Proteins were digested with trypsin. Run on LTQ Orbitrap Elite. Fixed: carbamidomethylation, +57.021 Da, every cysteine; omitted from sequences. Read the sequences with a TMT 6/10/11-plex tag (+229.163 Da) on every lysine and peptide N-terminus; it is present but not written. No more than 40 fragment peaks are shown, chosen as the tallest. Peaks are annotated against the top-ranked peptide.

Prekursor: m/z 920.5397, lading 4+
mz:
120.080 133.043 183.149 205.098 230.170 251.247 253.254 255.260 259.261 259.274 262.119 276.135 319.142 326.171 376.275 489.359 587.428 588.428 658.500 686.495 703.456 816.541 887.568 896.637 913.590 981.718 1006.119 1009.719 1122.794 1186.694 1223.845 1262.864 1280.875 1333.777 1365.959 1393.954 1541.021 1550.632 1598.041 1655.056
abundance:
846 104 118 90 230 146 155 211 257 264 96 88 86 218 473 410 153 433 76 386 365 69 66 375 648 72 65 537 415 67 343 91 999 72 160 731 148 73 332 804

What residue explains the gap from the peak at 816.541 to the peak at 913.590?
Difference 97.049, in line with proline (P) (residue mass 97.053).

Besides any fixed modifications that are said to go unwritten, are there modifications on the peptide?
No.

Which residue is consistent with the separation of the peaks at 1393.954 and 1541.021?
Observed difference: 147.067. Matching residue: phenylalanine (F). Residue mass: 147.068.

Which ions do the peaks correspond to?
1280.88 = b8; 120.08 = Imm-F; 1655.06 = b12; 1393.95 = b9; 913.59 = y6; 1009.72 = b5; 376.28 = y1; 588.43 = y3; 1122.79 = b6; 489.36 = y2; 686.50 = b2; 896.64 = b4; 703.46 = y4; 1223.85 = b7; 1598.04 = b11; 230.17 = intact tag; 326.17 = internal PID; 1365.96 = a9; 587.43 = b1; 1541.02 = b10; 133.04 = Imm-C(cam); 262.12 = internal FGG; 1262.86 = b8-H2O; 205.10 = internal FG; 276.14 = internal GFA; 319.14 = internal FGN; 658.50 = a2; 981.72 = a5; 816.54 = y5

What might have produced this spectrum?
KVPLLLTGLFGGFAGACSVFGNTPIDVIK (0.99)

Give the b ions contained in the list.
b1, b2, b4, b5, b6, b7, b8, b9, b10, b11 and b12.

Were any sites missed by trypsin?
Cleavage did not occur after K1; the total is 1.

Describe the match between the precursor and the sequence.
From the calculated m/z, 920.5371, an error of +2.9 ppm follows.